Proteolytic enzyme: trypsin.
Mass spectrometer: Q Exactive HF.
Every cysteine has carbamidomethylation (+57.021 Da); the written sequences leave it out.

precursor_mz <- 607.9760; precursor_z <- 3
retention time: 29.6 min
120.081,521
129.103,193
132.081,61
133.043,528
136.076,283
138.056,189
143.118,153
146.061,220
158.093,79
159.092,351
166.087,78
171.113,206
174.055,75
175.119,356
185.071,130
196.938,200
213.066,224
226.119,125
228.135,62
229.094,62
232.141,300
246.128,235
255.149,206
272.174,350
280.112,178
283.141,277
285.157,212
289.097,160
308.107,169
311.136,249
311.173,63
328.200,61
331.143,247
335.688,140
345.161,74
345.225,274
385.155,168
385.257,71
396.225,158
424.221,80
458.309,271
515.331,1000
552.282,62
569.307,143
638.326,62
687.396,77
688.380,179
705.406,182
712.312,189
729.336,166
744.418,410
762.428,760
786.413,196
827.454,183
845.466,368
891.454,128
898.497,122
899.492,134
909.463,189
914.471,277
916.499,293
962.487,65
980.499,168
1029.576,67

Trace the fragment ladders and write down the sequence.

The neutral mass is 1820.906 Da for the 3+ precursor at m/z 607.9760.

y ions: C-terminus first, starting mass water plus a proton (19.018):
y1 175.119: +156.101 = R
y2 232.141: +57.022 = G
y3 345.225: +113.084 = L/I
y4 458.309: +113.084 = L/I
y5 515.331: +57.022 = G
y6 705.406: +190.075 = W(+3.99)
y7 762.428: +57.022 = G
y8 909.463: +147.035 = M(+15.99)
y9 980.499: +71.036 = A
How far from the last y ion to MH+? 841.41 = a stretch that the mass alone does not identify

In the b series, reading runs from the N-terminus and begins at a proton (1.007):
b2 171.113: +170.106 = a mass that would fit A + V, or G + L/I
b3 285.157: +114.044 = N
b ion 569.307: +284.150 = a mass that would fit Q + R
b ion 729.336: +160.029 = C(+57.02)

Given the precursor mass, the b ion at 729.336 and the y ion at 980.499 break bonds that are 113.09 apart: L/I

So far the sequence reads [gap 170.106]N[gap 284.150]CLAM[+15.9949]GW[+3.9949]GLLGR, with masses in place of the unread parts. Leu and Ile weigh the same, so both are written L.

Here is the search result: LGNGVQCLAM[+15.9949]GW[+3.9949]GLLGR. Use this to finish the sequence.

170.106 Da is LG, whose residues add up to 170.106.
284.150 Da is GVQ, whose residues add up to 284.148.
Total: 1820.903 Da calculated, 1820.906 Da from the precursor.

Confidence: 0.90
Annotated peaks:
ion	m/z
immonium C(cam)	133.043
a2+	143.118
y1-NH3+	158.093
immonium W	159.092
b2+	171.113
y1+	175.119
internal GNG	229.094
y2+	232.141
b3+	285.157
y3-NH3+	328.200
internal CLA	345.161
y3+	345.225
b5-NH3+	424.221
y4+	458.309
y5+	515.331
b6-NH3+	552.282
b6+	569.307
y6-NH3+	688.380
y6+	705.406
b7-NH3+	712.312
b7+	729.336
y7+	762.428
y8-CH4SO+	845.466
y8+	909.463
y9-CH4SO+	916.499
y9+	980.499